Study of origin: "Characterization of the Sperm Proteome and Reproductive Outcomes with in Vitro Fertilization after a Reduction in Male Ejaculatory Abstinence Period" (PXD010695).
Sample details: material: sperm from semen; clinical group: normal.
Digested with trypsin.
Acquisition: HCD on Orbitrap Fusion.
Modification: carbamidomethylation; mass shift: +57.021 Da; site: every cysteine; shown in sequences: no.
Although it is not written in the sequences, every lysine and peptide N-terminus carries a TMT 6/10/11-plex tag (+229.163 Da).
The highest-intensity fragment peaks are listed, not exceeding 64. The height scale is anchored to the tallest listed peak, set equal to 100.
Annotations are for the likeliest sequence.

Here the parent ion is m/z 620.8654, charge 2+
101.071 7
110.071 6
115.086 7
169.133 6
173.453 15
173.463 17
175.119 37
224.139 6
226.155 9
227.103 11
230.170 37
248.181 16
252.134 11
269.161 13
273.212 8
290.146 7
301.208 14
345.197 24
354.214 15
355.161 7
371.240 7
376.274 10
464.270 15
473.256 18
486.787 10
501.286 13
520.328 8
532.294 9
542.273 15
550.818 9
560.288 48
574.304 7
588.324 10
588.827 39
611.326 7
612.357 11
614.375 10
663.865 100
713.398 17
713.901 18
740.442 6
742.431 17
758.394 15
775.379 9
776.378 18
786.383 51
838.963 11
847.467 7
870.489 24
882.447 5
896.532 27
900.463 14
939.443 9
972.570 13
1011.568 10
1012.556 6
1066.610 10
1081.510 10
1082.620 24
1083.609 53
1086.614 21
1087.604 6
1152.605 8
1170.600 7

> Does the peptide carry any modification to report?
No modifications to list.

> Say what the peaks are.
101.071  imm Q
175.119  y1
230.170  tag ion
345.197  b1
354.214  y3-NH3
371.240  y3
501.286  b3
612.357  prec-NH3 2+
614.375  b4
740.442  y6
742.431  b5
870.489  b6
896.532  y8
1066.610  b8

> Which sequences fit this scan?
DGVLQQPVR
Certainty: 99%
Also possible: none

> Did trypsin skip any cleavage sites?
No site was missed.

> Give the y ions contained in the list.
y1, y3, y6 and y8.